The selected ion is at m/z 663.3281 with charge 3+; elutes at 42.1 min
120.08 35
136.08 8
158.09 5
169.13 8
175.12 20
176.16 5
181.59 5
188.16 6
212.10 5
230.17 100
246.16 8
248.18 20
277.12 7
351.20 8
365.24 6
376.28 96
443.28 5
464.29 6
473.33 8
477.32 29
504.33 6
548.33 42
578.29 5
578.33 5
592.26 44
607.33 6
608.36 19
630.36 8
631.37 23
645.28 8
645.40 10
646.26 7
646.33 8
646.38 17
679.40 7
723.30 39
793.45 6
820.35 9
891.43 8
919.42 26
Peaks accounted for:
- 376.28: y1 +K[TMT6plex]
- 477.32: y2 +T
- 608.36: y3 +M
- 679.40: y4 +A
- 793.45: y5 +N
- 592.26: b3 +[TMT6plex]-SC[Carbamidomethyl]D
- 723.30: b4 +M
- 820.35: b5 +P
- 919.42: b6 +V
- 891.43: a6
- 277.12: internal-FE
- 120.08: immonium F
- 230.17: tag ion
Peptide candidates:
1) [TMT6plex]-SC[Carbamidomethyl]DMPVFENAMTK[TMT6plex] (confident, 99%)
Formula: C79[13C]8H140N18[15N]2O26S3; Monoisotopic mass: 1986.9619 Da; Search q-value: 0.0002; Neutral mass: 1986.962 Da; Order not shown by the fragments: S1-D3, F7-E8

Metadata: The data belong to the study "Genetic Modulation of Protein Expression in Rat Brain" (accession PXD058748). organism=Rattus norvegicus. The sample: material: whole brain. Peptides were generated by digestion with trypsin. Acquisition details: instrument Orbitrap Fusion, fragmentation HCD.